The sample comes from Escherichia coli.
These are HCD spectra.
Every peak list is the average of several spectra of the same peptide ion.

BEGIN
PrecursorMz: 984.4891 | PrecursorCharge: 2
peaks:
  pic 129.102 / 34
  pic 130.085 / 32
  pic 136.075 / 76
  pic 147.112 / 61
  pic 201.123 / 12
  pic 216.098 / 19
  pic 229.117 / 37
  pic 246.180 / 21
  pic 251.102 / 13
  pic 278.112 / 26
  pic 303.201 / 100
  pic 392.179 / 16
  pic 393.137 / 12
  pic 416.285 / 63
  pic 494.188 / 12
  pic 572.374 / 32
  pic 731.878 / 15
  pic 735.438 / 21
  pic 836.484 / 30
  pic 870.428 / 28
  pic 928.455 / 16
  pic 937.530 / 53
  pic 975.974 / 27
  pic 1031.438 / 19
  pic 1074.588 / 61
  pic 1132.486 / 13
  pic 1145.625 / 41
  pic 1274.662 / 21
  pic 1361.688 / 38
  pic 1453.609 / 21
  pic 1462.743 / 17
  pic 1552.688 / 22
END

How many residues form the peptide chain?
Residue count: 18.

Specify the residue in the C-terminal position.
Lysine, written K.

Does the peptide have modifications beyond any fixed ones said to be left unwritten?
The answer is no.

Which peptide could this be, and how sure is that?
#1 IDYNTSEAHTTYGVIGVK, probability 0.99

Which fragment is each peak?
129.102 -> y1-18, 130.085 -> y1-17, 136.075 -> imm Y, 147.112 -> y1, 201.123 -> a2, 216.098 -> int NT, 229.117 -> b2, 246.180 -> y2, 278.112 -> int YN, 303.201 -> y3, 392.179 -> b3, 393.137 -> int DYN, 416.285 -> y4, 494.188 -> int DYNT, 572.374 -> y6, 731.878 -> y14(2+), 735.438 -> y7, 836.484 -> y8, 870.428 -> y16(2+), 937.530 -> y9, 975.974 -> parent-17(2+), 1031.438 -> b9, 1074.588 -> y10, 1132.486 -> b10, 1145.625 -> y11, 1274.662 -> y12, 1361.688 -> y13, 1453.609 -> b13, 1462.743 -> y14, 1552.688 -> b14